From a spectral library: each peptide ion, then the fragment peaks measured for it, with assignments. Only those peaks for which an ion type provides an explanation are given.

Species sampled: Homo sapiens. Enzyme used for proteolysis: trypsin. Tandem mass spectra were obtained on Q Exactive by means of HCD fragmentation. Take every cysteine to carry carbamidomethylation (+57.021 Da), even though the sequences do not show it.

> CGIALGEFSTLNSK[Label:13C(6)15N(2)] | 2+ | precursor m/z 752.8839
102.055	6	imm(E)
120.081	22	imm(F)
133.043	18	a1
137.116	11	y1-H2O
143.118	4	internal GI-CO
155.127	9	y1
157.133	6	internal IA-CO
171.112	5	internal GI
185.128	11	internal IA
187.071	3	internal GE
187.144	3	internal TL-CO
190.064	10	a2
197.128	4	internal TL-H2O
200.138	3	internal LN-CO
215.139	4	internal TL
218.059	82	b2
224.147	3	y2-H2O
228.134	3	internal LN
303.147	35	a3
331.142	100	b3
334.138	5	internal GEF
339.172	7	y3-NH3
356.201	23	y3
374.184	6	a4
402.179	30	b4
452.253	3	y4-NH3
469.285	14	y4
570.332	11	y5
657.365	11	y6
804.433	13	y7
933.470	5	y8
990.494	40	y9
1103.580	19	y10
1174.616	21	y11
Assignment confidence: firm